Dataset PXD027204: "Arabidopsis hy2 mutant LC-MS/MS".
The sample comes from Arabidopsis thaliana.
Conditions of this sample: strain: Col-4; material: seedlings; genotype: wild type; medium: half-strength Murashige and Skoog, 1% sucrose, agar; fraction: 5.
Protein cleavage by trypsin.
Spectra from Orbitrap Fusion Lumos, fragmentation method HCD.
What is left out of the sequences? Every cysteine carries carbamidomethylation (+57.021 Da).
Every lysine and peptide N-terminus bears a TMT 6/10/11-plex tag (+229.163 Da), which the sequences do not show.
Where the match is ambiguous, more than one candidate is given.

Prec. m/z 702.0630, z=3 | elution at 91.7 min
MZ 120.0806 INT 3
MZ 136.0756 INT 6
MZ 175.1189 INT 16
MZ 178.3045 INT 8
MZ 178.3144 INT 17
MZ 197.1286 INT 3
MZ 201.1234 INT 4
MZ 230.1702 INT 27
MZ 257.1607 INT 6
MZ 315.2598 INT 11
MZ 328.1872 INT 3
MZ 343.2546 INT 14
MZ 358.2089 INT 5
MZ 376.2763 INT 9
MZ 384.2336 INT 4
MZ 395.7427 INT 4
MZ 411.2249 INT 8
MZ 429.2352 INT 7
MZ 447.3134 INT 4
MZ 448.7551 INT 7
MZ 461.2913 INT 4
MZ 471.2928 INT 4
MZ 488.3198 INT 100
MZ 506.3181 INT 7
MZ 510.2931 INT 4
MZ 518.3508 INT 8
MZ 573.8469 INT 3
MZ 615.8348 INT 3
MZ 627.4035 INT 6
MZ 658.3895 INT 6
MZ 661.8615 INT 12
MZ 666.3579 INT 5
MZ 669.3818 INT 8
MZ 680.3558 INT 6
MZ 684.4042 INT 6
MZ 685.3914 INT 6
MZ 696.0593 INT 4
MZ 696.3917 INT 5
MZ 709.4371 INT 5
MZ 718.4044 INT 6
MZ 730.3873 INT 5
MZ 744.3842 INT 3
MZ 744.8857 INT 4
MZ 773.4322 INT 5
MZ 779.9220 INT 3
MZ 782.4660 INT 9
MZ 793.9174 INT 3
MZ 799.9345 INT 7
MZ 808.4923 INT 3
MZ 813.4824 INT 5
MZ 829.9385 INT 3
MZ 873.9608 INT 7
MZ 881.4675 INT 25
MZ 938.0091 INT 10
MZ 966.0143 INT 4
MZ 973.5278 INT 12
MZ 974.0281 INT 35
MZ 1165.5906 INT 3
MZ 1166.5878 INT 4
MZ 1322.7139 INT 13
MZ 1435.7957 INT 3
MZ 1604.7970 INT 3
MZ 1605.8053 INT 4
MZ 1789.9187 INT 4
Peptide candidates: {"IYYLPLSEEQVAAK + a sodium ion in place of a proton (+21.982 Da) (site open)": "90%"}
Neutral mass: 2103.167 Da
Ion assignments:
MZ 120.0806 INT 3 = none
MZ 136.0756 INT 6 = imm(Y)
MZ 175.1189 INT 16 = none
MZ 178.3045 INT 8 = none
MZ 178.3144 INT 17 = none
MZ 197.1286 INT 3 = none
MZ 201.1234 INT 4 = none
MZ 230.1702 INT 27 = intact tag
MZ 257.1607 INT 6 = none
MZ 315.2598 INT 11 = a1
MZ 328.1872 INT 3 = none
MZ 343.2546 INT 14 = b1
MZ 358.2089 INT 5 = none
MZ 376.2763 INT 9 = y1
MZ 384.2336 INT 4 = none
MZ 395.7427 INT 4 = none
MZ 411.2249 INT 8 = none
MZ 429.2352 INT 7 = none
MZ 447.3134 INT 4 = y2
MZ 448.7551 INT 7 = y6 2+
MZ 461.2913 INT 4 = none
MZ 471.2928 INT 4 = none
MZ 488.3198 INT 100 = none
MZ 506.3181 INT 7 = b2
MZ 510.2931 INT 4 = none
MZ 518.3508 INT 8 = y3
MZ 573.8469 INT 3 = none
MZ 615.8348 INT 3 = none
MZ 627.4035 INT 6 = none
MZ 658.3895 INT 6 = none
MZ 661.8615 INT 12 = y10 2+
MZ 666.3579 INT 5 = none
MZ 669.3818 INT 8 = b3
MZ 680.3558 INT 6 = none
MZ 684.4042 INT 6 = none
MZ 685.3914 INT 6 = none
MZ 696.0593 INT 4 = precursor-H2O 3+
MZ 696.3917 INT 5 = precursor-NH3 3+
MZ 709.4371 INT 5 = none
MZ 718.4044 INT 6 = y11 2+
MZ 730.3873 INT 5 = none
MZ 744.3842 INT 3 = none
MZ 744.8857 INT 4 = none
MZ 773.4322 INT 5 = none
MZ 779.9220 INT 3 = none
MZ 782.4660 INT 9 = b4
MZ 793.9174 INT 3 = none
MZ 799.9345 INT 7 = y12 2+
MZ 808.4923 INT 3 = none
MZ 813.4824 INT 5 = none
MZ 829.9385 INT 3 = none
MZ 873.9608 INT 7 = none
MZ 881.4675 INT 25 = y13 2+
MZ 938.0091 INT 10 = none
MZ 966.0143 INT 4 = none
MZ 973.5278 INT 12 = none
MZ 974.0281 INT 35 = none
MZ 1165.5906 INT 3 = none
MZ 1166.5878 INT 4 = none
MZ 1322.7139 INT 13 = y10
MZ 1435.7957 INT 3 = y11
MZ 1604.7970 INT 3 = none
MZ 1605.8053 INT 4 = none
MZ 1789.9187 INT 4 = none